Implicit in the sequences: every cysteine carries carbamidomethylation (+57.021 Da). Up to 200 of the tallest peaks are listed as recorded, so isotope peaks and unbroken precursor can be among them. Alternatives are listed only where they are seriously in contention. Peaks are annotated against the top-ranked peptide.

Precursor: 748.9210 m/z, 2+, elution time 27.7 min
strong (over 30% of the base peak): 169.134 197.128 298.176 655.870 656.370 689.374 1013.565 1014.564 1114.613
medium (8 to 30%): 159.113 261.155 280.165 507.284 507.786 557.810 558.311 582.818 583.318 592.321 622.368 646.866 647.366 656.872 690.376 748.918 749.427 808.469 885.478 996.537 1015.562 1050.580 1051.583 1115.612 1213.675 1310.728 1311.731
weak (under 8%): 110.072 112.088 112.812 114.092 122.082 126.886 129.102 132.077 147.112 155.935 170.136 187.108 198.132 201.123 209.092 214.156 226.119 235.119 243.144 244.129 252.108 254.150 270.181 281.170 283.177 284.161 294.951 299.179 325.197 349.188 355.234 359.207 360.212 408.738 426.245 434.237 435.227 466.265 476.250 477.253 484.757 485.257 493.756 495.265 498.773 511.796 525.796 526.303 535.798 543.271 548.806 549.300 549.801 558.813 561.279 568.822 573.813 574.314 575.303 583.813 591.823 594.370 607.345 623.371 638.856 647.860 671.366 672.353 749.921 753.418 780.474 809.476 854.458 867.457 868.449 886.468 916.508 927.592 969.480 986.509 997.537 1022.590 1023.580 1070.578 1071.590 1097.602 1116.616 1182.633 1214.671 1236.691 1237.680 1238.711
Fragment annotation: 147.112 y(1), 261.155 y(2), 495.265 y(4), 592.321 y(5), 689.374 y(6), 916.508 y(8), 1013.565 y(9), 507.284 y(9)++, 1114.613 y(10), 557.810 y(10)++, 1213.675 y(11), 607.345 y(11)++, 1310.728 y(12), 655.870 y(12)++, 187.108 b(2), 284.161 b(3), 808.469 b(8), 1236.691 b(12), 129.102 y(1)-H2O, 243.144 y(2)-H2O, 244.129 y(2)-NH3, 477.253 y(4)-H2O, 672.353 y(6)-NH3, 996.537 y(9)-NH3, 498.773 y(9)-NH3++, 548.806 y(10)-H2O++, 549.300 y(10)-NH3++, 646.866 y(12)-H2O++, 466.265 b(5)-H2O, 159.113 a(2), 780.474 a(8), 748.918 prec++, 169.134 int VP-CO, 197.128 int VP, 201.123 int VT, 235.119 int PH, 252.108 int HN, 280.165 int PVT-H2O, 298.176 int PVT, 325.197 int PAR, 426.245 int TPAR, 543.271 int PPPHN, 622.368 int PVTPAR, 110.072 immonium H, 112.088 immonium R-NH3, 170.136 int VP-CO M+1, 198.132 int VP M+1, 281.170 int PVT-H2O M+1, 299.179 int PVT M+1, 507.786 y(9)++ M+1, 549.801 y(10)-NH3++ M+1, 558.311 y(10)++ M+1, 558.813 y(10)++ M+2, 623.371 int PVTPAR M+1, 647.366 y(12)-H2O++ M+1, 656.370 y(12)++ M+1, 656.872 y(12)++ M+2, 690.376 y(6) M+1, 749.427 prec++ M+1, 809.476 b(8) M+1, 997.537 y(9)-NH3 M+1, 1014.564 y(9) M+1, 1015.562 y(9) M+2, 1115.612 y(10) M+1, 1116.616 y(10) M+2, 1214.671 y(11) M+1, 1311.731 y(12) M+1
Proposed peptides:
#1 SVPVTPARPPPHNK, probability 0.99
Chemical formula: C67H109N21O18
Error: +1.0 ppm
Share of listed intensity explained: 82%
Backbone bonds with an ion: 10 of 13
Organism: Homo sapiens
Observed mass: 1495.827 Da
Residues whose order the peaks leave open: S1-V2, A7-R8, P11-H12

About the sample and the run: The sample was taken from Homo sapiens. Proteolytic enzyme: trypsin. Note that fragmentation was by HCD.